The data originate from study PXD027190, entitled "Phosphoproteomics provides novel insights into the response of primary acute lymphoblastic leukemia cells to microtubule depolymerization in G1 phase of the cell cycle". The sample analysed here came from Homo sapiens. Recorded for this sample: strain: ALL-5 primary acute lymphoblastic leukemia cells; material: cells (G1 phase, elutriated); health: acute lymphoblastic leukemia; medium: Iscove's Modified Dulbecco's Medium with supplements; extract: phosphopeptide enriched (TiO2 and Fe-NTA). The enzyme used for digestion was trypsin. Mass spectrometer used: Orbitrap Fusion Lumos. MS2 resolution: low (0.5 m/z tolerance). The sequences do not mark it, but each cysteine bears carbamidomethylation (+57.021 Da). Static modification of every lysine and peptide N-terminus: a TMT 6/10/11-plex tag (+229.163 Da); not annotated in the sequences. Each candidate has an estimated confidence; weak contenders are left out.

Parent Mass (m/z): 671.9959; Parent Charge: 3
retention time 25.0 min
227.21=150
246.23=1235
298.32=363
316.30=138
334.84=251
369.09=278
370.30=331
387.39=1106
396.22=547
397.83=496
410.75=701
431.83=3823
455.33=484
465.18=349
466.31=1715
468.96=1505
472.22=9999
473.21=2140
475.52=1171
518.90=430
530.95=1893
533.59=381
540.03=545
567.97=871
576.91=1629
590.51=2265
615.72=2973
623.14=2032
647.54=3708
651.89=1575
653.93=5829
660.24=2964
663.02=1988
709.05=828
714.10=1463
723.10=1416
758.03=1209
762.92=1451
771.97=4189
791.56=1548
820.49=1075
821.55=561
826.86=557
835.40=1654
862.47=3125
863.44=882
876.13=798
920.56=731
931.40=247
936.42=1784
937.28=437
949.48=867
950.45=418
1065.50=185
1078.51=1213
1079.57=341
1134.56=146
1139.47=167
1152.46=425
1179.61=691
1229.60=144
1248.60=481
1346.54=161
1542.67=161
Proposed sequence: YSPTLASETS[+79.9663]PVPEAR
Confidence: 99%
Mods: phosphorylation on S10; Calculated mass: 2012.9659 Da; Precursor error: -0.0 ppm; Explained intensity: 60%; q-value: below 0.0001; Protein match: Rho guanine nucleotide exchange factor TIAM2 (TIAM2, Q8IVF5); Protein positions: 200-215; Taxon: Homo sapiens; Precursor neutral mass: 2012.966 Da; Residues the ladder does not order: Y1-L5, P11-V12
Ions assigned:
227.21=150 ?
246.23=1235 y2+
298.32=363 ?
316.30=138 ?
334.84=251 y6++
369.09=278 y7-H3PO4++
370.30=331 ?
387.39=1106 ?
396.22=547 b5++
397.83=496 ?
410.75=701 ?
431.83=3823 b6++
455.33=484 y4-NH3+
465.18=349 ?
466.31=1715 ?
468.96=1505 y8++
472.22=9999 y4+
473.21=2140 y4+ iso1
475.52=1171 b7++
518.90=430 ?
530.95=1893 b8-H2O++
533.59=381 ?
540.03=545 b8++
567.97=871 y10-H2O++
576.91=1629 y10++
590.51=2265 b9++
615.72=2973 ?
623.14=2032 ?
647.54=3708 ?
651.89=1575 ?
653.93=5829 ?
660.24=2964 ?
663.02=1988 ?
709.05=828 ?
714.10=1463 ?
723.10=1416 b12-H3PO4++
758.03=1209 ?
762.92=1451 ?
771.97=4189 b12++
791.56=1548 b5+
820.49=1075 b13++
821.55=561 ?
826.86=557 ?
835.40=1654 y7+
862.47=3125 b6+
863.44=882 b6+ iso1
876.13=798 b14-H2O++
920.56=731 b15++
931.40=247 ?
936.42=1784 y8+
937.28=437 y8+ iso1
949.48=867 b7+
950.45=418 b7+ iso1
1065.50=185 y9+
1078.51=1213 b8+
1079.57=341 b8+ iso1
1134.56=146 ?
1139.47=167 ?
1152.46=425 y10+
1179.61=691 b9+
1229.60=144 ?
1248.60=481 b10-H3PO4+
1346.54=161 b10+
1542.67=161 b12+